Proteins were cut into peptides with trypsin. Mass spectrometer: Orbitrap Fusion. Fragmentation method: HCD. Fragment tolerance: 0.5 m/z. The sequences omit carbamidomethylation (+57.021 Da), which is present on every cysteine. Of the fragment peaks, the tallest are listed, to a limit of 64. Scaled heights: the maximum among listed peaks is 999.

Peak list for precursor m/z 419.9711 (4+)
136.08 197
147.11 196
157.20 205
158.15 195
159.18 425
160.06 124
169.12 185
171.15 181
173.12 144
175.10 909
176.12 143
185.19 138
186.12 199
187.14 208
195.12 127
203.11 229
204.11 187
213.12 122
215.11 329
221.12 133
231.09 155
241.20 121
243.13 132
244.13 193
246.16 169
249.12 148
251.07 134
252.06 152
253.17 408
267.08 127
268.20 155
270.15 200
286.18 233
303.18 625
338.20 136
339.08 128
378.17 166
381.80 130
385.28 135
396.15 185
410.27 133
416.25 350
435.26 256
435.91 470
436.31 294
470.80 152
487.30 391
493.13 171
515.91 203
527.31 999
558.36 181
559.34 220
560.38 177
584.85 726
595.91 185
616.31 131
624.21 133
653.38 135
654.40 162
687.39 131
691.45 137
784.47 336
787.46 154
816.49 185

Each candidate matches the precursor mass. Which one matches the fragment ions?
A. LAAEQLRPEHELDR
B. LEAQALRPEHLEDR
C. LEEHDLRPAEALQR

Candidate C, LEEHDLRPAEALQR. Matched b and y ions per candidate: 4 for A, 3 for B and 16 for C.

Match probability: 0.99
Peak labels: 175.10 y1, 215.11 a2, 243.13 b2, 286.18 y2-NH3, 303.18 y2, 416.25 y3, 435.91 y11+++, 470.80 y8++, 487.30 y4, 527.31 y9++, 584.85 y10++, 595.91 b10++, 616.31 y5, 624.21 b5, 653.38 y11++, 687.39 y6, 784.47 y7